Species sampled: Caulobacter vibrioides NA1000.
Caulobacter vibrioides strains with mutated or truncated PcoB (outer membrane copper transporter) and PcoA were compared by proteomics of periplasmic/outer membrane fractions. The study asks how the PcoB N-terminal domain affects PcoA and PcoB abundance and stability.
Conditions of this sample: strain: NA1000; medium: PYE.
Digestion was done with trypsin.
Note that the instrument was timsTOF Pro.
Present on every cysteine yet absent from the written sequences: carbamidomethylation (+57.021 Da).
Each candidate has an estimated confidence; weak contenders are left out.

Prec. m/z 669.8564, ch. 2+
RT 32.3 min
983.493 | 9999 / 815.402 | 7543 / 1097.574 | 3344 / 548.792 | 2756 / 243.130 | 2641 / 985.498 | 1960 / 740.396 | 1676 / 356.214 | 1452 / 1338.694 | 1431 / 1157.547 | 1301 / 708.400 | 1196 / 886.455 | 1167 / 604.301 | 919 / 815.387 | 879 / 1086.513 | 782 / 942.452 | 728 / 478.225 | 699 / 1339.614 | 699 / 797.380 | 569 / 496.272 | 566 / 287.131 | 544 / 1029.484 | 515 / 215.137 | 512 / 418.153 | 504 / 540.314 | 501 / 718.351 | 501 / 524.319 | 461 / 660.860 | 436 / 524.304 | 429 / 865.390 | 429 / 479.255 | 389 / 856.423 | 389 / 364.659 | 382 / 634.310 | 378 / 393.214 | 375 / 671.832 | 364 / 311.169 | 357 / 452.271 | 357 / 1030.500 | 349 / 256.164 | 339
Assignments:
mz,ion
215.137,a2
243.130,b2
311.169,int(PNV)
356.214,b3
479.255,int(PAPNV)
524.304,b5
540.314,int(PNVTK)
548.792,y10^2
604.301,y5
718.351,y6
815.402,y7
983.493,y9
1338.694,precursor
Candidates: {"IELPAPNVTKPC": "firm"}
Formula: C59H99N15O18S
Theoretical neutral mass: 1337.7013 Da
Intensity explained: 58%
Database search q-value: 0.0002
Protein match: D-xylonolactone lactonase (xylC, Q9A9Z1)
Residues: 228-239
Taxon: Caulobacter vibrioides
Neutral mass: 1337.698 Da
Order taken from the database: I1-E2, P4-A5, V8-C12